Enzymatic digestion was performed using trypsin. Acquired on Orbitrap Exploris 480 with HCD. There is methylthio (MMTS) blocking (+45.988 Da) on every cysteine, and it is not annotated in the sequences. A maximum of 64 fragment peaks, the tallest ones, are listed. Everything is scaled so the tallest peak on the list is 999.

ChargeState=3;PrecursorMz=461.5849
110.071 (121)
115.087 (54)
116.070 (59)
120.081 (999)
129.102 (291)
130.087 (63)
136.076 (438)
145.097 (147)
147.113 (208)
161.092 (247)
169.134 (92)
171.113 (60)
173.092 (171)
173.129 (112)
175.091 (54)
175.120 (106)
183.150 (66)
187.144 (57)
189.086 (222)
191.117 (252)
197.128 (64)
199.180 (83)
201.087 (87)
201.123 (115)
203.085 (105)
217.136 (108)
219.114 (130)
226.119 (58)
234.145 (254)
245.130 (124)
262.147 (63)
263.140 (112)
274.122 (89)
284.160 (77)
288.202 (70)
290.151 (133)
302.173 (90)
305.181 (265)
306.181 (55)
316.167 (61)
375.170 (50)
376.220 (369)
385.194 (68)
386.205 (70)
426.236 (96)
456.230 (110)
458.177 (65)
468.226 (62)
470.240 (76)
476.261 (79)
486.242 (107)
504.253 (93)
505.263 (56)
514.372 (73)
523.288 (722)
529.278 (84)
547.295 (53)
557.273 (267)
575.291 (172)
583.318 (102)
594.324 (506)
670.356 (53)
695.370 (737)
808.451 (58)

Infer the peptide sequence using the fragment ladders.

Precursor (3+) at m/z 461.5849: neutral mass 1381.733 Da.

Reading the y ions from the C-terminus, with water plus a proton (19.018) as the start:
y1 147.113: +128.095 = K
y2 234.145: +87.032 = S
y3 305.181: +71.036 = A
y4 376.220: +71.039 = A
y5 523.288: +147.068 = F
y6 594.324: +71.036 = A
y7 695.370: +101.046 = T
y8 808.451: +113.081 = L/I
End of the y ladder to MH+: 574.29 = an unassigned stretch

b ladder, starting at 1.007 for a proton, read from the N-terminus:
b2 189.086: +188.079 = a gap that could be G + M, or S + T
b3 302.173: +113.087 = L/I
b5 504.253: +202.080 = a gap that could be A + M, or T + T
b6 575.291: +71.038 = A

From these steps alone: [188.079 Da]L[202.080 Da]ALTAFAASK. L is written for L/I.

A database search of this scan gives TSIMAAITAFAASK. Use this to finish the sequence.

TS weighs 188.080, for the gap of 188.079.
MA weighs 202.078, for the gap of 202.080.
The peptide's calculated mass is 1381.728 Da.

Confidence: high
What each peak is: immonium F 120.081, y7 695.370, y5 523.288, y6 594.324, y4 376.220, y1-H2O 129.102, b6-H2O 557.273, y3 305.181, y2 234.145, int. AF-CO 191.117, a2 161.092, b2 189.086, y1 147.113, b6 575.291, int. TA 173.092, int. TA-CO 145.097, int. AFA 290.151, int. AF 219.114, int. IM 245.130, int. SI 201.123, int. SI-CO 173.129, int. IM-CO 217.136, b5-H2O 486.242, int. MA 203.085, b5 504.253, b3 302.173, int. MAA 274.122, b3-H2O 284.160, y5²⁺ 262.147, y1-NH3 130.087, int. IMA 316.167, y8 808.451, int. MA-CO 175.091, b7-H2O 670.356, a6 547.295